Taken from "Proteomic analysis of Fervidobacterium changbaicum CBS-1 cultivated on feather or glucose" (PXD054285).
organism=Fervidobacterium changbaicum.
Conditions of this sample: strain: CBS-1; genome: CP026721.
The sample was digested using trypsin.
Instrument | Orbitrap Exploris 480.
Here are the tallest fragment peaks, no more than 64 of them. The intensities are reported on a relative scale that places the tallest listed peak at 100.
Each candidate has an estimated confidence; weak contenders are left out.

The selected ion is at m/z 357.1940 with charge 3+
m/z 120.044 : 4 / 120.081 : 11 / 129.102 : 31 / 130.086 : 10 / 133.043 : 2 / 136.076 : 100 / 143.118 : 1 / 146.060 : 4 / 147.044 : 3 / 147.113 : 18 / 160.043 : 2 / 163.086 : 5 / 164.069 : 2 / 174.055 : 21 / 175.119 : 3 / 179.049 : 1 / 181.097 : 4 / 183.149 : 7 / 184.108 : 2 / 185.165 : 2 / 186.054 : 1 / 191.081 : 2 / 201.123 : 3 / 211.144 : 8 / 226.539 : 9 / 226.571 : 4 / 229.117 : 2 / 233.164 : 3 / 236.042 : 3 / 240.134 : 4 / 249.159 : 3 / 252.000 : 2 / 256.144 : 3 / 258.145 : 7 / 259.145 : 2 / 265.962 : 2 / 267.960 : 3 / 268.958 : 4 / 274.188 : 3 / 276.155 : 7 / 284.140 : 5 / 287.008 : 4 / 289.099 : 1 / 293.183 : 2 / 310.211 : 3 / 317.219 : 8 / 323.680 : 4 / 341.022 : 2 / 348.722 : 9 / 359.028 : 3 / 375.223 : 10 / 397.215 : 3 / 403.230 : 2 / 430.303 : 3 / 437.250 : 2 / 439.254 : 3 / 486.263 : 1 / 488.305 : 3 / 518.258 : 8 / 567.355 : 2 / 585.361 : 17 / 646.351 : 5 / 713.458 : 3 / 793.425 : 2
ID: YLFKDEVR
Confidence in the match: confident, 99%
Next best: none close
Mods: none
Formula: C50H76N12O14
Intensity explained: 35%
Cleavages seen: 6 of 7
Protein: GMP synthase [glutamine-hydrolyzing] (guaA, A0AAE5XC34)
Measured neutral mass: 1068.560 Da
Fragment assignments:
m/z 120.044 : 4 = unassigned / 120.081 : 11 = Imm-F / 129.102 : 31 = unassigned / 130.086 : 10 = unassigned / 133.043 : 2 = unassigned / 136.076 : 100 = Imm-Y / 143.118 : 1 = unassigned / 146.060 : 4 = unassigned / 147.044 : 3 = unassigned / 147.113 : 18 = unassigned / 160.043 : 2 = unassigned / 163.086 : 5 = unassigned / 164.069 : 2 = unassigned / 174.055 : 21 = unassigned / 175.119 : 3 = y1 / 179.049 : 1 = unassigned / 181.097 : 4 = unassigned / 183.149 : 7 = unassigned / 184.108 : 2 = unassigned / 185.165 : 2 = unassigned / 186.054 : 1 = unassigned / 191.081 : 2 = unassigned / 201.123 : 3 = unassigned / 211.144 : 8 = unassigned / 226.539 : 9 = unassigned / 226.571 : 4 = unassigned / 229.117 : 2 = unassigned / 233.164 : 3 = unassigned / 236.042 : 3 = unassigned / 240.134 : 4 = unassigned / 249.159 : 3 = a2 / 252.000 : 2 = unassigned / 256.144 : 3 = unassigned / 258.145 : 7 = unassigned / 259.145 : 2 = b2-H2O / 265.962 : 2 = unassigned / 267.960 : 3 = unassigned / 268.958 : 4 = unassigned / 274.188 : 3 = y2 / 276.155 : 7 = unassigned / 284.140 : 5 = unassigned / 287.008 : 4 = unassigned / 289.099 : 1 = unassigned / 293.183 : 2 = unassigned / 310.211 : 3 = unassigned / 317.219 : 8 = unassigned / 323.680 : 4 = y5(2+) / 341.022 : 2 = unassigned / 348.722 : 9 = unassigned / 359.028 : 3 = unassigned / 375.223 : 10 = unassigned / 397.215 : 3 = y6(2+) / 403.230 : 2 = y3 / 430.303 : 3 = unassigned / 437.250 : 2 = unassigned / 439.254 : 3 = unassigned / 486.263 : 1 = unassigned / 488.305 : 3 = unassigned / 518.258 : 8 = y4 / 567.355 : 2 = unassigned / 585.361 : 17 = unassigned / 646.351 : 5 = y5 / 713.458 : 3 = unassigned / 793.425 : 2 = y6